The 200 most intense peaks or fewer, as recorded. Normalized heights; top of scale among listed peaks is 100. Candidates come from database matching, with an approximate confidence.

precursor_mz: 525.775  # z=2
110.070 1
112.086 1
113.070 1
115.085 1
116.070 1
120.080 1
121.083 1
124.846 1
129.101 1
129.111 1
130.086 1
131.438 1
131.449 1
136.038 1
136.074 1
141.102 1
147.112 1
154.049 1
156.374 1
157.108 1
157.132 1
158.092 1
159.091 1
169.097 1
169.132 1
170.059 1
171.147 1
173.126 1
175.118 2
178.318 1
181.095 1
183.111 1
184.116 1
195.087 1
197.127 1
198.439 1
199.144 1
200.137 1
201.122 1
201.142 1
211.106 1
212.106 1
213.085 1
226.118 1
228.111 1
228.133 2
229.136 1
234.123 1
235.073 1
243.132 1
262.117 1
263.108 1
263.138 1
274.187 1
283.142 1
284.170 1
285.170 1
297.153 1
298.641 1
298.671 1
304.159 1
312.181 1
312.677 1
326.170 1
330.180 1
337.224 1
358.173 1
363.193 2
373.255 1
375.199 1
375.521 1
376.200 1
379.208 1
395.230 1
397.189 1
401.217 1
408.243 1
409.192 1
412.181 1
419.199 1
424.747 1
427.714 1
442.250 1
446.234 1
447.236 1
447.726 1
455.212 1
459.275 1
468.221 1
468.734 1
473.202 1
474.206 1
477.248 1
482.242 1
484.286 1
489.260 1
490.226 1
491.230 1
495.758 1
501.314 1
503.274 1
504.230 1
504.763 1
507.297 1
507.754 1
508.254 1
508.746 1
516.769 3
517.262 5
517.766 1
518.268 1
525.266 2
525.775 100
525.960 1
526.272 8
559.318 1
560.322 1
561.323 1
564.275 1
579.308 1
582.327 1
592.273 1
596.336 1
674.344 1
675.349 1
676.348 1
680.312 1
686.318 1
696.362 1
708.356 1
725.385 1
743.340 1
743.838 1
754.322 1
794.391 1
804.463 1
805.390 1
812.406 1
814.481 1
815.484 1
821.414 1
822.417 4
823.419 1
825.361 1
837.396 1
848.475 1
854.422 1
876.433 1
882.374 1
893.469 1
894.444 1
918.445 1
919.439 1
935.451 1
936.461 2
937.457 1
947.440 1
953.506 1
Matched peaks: precursor++ (525.775); precursor++ iso1 (526.272); precursor-NH3++ (517.262); precursor-H2O++ (516.769); y1 (175.118); y8-NH3 (936.461); y6++ (363.193); b8 (876.433); a2 (169.132); y5++ (298.671); y7++ (427.714); y5 (596.336); y8++ (477.248); b2 (197.127); y7-NH3 (837.396); b3 (326.170); b4 (455.212); y7 (854.422); y4 (459.275); Imm-H (110.070); precursor-NH3++ iso1 (517.766); b5 (592.273); y8-NH3++ (468.734); y5-NH3 (579.308); y8-NH3 iso1 (937.457); y6-NH3 (708.356); y6 (725.385); y1-H2O (157.108); y7-NH3++ (419.199); int. HG (195.087); Imm-R-NH3 (112.086); y4-NH3 (442.250); a5 (564.275); y1-NH3 (158.092); precursor-NH3++ iso2 (518.268)
Leading candidate: PVEEHGARR, confident
Formula: C43H71N17O14
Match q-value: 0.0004
Precursor neutral mass: 1049.535 Da
Termini: one end was not made by the enzyme
Stretches of unproven order: G6-R8

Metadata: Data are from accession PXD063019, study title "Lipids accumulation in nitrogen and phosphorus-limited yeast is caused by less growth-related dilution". Species listed for the study: Yarrowia lipolytica and Rhodotorula toruloides. The sample: strain: IFO0880; material: cells; method: label-free data-dependent acquisition, Orbitrap Fusion Lumos. The protease used was trypsin. Fragmentation = HCD.